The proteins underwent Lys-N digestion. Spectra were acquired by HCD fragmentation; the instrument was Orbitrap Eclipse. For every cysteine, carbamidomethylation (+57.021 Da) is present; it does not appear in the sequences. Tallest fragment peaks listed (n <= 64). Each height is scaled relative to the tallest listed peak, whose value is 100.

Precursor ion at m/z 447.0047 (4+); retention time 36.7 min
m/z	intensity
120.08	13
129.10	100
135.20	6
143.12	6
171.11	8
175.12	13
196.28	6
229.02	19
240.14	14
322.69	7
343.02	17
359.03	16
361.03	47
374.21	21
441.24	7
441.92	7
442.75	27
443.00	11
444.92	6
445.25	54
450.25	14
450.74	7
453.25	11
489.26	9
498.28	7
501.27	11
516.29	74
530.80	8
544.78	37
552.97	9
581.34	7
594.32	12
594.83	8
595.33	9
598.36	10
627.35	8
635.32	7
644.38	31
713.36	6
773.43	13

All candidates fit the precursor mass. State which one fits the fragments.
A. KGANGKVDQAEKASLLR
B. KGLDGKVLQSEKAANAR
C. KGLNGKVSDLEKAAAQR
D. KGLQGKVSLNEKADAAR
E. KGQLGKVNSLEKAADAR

C
How many b and y ions match? 2 for A, 2 for B, 13 for C, 2 for D and 2 for E.

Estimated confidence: high
Fragment matches:
175.12  y1
374.21  y3
445.25  y4
516.29  y5
644.38  y6
322.69  y6 2+
773.43  y7
501.27  y9 2+
544.78  y10 2+
594.32  y11 2+
552.97  y16 3+
598.36  b6
450.25  b9 2+
627.35  y6-NH3
453.25  b5-NH3
581.34  b6-NH3
498.28  b10-NH3 2+
442.75  p-NH3 4+
143.12  internal GL-CO
171.11  internal GL
443.00  p-NH3 4+ iso1